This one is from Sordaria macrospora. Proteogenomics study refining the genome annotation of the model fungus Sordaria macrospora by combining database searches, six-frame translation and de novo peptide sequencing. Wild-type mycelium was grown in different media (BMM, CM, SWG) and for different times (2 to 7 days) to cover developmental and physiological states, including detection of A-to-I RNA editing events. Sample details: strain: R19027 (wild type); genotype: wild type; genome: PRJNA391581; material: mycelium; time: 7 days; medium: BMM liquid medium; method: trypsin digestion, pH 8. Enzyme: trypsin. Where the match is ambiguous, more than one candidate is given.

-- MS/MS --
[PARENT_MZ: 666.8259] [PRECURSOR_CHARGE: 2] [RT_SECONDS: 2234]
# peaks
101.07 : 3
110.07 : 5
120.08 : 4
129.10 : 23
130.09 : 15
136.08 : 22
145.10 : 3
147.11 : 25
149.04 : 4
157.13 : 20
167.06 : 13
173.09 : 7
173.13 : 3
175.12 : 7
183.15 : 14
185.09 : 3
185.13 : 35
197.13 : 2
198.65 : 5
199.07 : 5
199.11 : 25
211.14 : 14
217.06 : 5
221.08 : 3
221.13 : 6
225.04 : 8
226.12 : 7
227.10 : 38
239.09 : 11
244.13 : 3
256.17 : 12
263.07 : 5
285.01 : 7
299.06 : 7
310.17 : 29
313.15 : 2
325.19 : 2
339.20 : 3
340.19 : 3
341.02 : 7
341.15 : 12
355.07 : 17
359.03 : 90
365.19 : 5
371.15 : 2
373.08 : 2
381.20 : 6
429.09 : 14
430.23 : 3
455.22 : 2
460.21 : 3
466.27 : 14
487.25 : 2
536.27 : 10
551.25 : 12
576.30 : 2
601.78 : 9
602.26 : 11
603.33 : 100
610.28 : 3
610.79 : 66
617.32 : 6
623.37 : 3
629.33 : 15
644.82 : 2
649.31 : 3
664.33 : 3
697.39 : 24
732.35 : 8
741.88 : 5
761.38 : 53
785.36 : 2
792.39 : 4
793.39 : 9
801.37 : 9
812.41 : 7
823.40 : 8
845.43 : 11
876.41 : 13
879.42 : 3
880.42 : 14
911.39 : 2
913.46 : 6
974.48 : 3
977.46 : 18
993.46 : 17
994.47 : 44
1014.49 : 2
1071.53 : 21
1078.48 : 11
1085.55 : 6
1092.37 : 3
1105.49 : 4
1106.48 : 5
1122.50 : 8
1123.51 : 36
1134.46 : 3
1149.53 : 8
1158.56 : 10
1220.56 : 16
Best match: LPENSYYGVYK (99%)
Chemical formula: C63H89N13O19 | Calculated mass: 1331.6398 Da | Intensity explained: 17% | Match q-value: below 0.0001 | Source protein: VLRF1 domain-containing protein (SMACR_09055, A0A8S8ZZM0) | Organism: Sordaria macrospora | Neutral mass: 1331.637 Da | Residues the ladder does not order: G8-V9
Annotation: 129.10 (y1-H2O+), 130.09 (y1-NH3+), 136.08 (imm(Y)), 147.11 (y1+), 183.15 (a2+), 211.14 (b2+), 310.17 (y2+), 340.19 (b3+), 466.27 (y4+), 610.28 (y10++), 629.33 (y5+), 792.39 (y6+), 879.42 (y7+), 993.46 (y8+), 1122.50 (y9+)